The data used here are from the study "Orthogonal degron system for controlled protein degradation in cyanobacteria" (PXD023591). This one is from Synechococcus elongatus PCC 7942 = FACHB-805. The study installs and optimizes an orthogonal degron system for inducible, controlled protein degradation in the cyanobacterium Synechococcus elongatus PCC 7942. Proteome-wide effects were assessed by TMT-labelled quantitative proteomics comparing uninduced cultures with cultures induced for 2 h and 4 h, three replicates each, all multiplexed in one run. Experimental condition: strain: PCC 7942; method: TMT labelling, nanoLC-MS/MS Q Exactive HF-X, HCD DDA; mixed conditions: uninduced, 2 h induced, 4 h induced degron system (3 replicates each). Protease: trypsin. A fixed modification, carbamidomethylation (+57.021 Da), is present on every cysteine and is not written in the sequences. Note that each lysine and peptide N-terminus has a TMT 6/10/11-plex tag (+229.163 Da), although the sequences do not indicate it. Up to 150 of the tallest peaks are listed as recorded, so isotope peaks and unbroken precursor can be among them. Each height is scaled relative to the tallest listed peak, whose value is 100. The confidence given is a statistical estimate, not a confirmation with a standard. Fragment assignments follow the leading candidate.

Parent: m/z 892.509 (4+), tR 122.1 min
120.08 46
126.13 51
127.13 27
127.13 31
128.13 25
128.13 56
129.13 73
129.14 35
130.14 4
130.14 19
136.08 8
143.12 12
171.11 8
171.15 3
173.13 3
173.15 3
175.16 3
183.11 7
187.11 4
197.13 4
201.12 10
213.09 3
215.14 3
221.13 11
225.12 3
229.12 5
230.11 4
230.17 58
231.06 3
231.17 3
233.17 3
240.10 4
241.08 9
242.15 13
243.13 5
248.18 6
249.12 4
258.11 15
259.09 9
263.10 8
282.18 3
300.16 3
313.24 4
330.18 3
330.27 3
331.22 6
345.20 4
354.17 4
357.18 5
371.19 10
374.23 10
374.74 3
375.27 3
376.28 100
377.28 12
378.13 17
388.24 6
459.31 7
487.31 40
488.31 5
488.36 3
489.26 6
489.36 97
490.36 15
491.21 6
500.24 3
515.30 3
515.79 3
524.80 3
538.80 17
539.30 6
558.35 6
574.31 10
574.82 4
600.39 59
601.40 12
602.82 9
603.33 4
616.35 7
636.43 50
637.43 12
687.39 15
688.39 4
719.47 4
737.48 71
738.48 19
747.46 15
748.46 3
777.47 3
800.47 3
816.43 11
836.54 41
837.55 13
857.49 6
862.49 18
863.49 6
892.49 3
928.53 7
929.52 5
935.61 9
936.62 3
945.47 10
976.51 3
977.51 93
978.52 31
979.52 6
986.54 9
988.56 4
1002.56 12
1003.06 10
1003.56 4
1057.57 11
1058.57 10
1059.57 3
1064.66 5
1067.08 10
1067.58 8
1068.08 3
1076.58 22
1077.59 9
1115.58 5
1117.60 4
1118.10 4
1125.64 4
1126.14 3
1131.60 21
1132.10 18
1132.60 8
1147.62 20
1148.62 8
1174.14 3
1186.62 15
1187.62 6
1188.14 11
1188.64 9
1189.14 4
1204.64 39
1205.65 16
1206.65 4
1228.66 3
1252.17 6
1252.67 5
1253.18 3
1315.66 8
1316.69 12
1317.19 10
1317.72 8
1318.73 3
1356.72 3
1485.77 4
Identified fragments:
376.28 → y1
489.36 → y2
636.43 → y3
737.48 → y4
836.54 → y5
935.61 → y6
1064.66 → y7
1125.64 → y15^2
331.22 → b1
388.24 → b2
487.31 → b3
600.39 → b4
747.46 → b5
862.49 → b6
977.51 → b7
1076.58 → b8
1147.62 → b9
1204.64 → b10
1317.72 → b11
1002.56 → b15^2
1067.08 → b16^2
1131.60 → b17^2
1188.14 → b18^2
1252.17 → b19^2
1316.69 → b20^2
719.47 → y4-H2O
459.31 → a3
143.12 → internal VA-CO
171.11 → internal VA
173.13 → internal VT-CO
183.11 → internal VT-H2O
201.12 → internal VT
215.14 → internal IE-CO
221.13 → internal TF-CO
225.12 → internal IE-H2O
229.12 → internal EV
230.11 → internal QE-CO
231.06 → internal DD
240.10 → internal QE-H2O
241.08 → internal EE-H2O
242.15 → internal LQ
243.13 → internal IE
249.12 → internal TF
258.11 → internal QE
259.09 → internal EE
263.10 → internal FD
300.16 → internal GIE
357.18 → internal QEV
371.19 → internal ELQ
378.13 → internal FDD
491.21 → internal LFDD
500.24 → internal EELQ
558.35 → internal EAK
616.35 → internal KEE
687.39 → internal EEAK
120.08 → immonium F
230.17 → whole tag
126.13 → reporter ion
127.13 → reporter ion
127.13 → reporter ion
128.13 → reporter ion
128.13 → reporter ion
129.13 → reporter ion
129.14 → reporter ion
130.14 → reporter ion
130.14 → reporter ion
231.17 → whole tag isotope
377.28 → y1 isotope
488.31 → b3 isotope
490.36 → y2 isotope
601.40 → b4 isotope
637.43 → y3 isotope
688.39 → internal EEAK isotope
738.48 → y4 isotope
748.46 → b5 isotope
837.55 → y5 isotope
863.49 → b6 isotope
936.62 → y6 isotope
978.52 → b7 isotope
979.52 → b7 2nd isotope
1003.06 → b15^2 isotope
1003.56 → b15^2 2nd isotope
1067.58 → b16^2 isotope
1068.08 → b16^2 2nd isotope
1077.59 → b8 isotope
1126.14 → y15^2 isotope
1132.10 → b17^2 isotope
1132.60 → b17^2 2nd isotope
1148.62 → b9 isotope
1188.64 → b18^2 isotope
1189.14 → b18^2 2nd isotope
1205.65 → b10 isotope
1206.65 → b10 2nd isotope
1252.67 → b19^2 isotope
1253.18 → b19^2 2nd isotope
1317.19 → b20^2 isotope
1318.73 → b11 isotope
Rank 1: TGVLFDDVAGIEEAKEELQEVVTFLK, probability 90%
PTMs: only the fixed ones
Elemental formula: C154[13C]12H267N32[15N]3O50
Theoretical neutral mass: 3565.9740 Da
Intensity explained: 86%
Cleavages seen: 22 of 25
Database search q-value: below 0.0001
Taxon: Synechococcus elongatus
Observed mass: 3566.007 Da
Order not shown by the fragments: E12-K15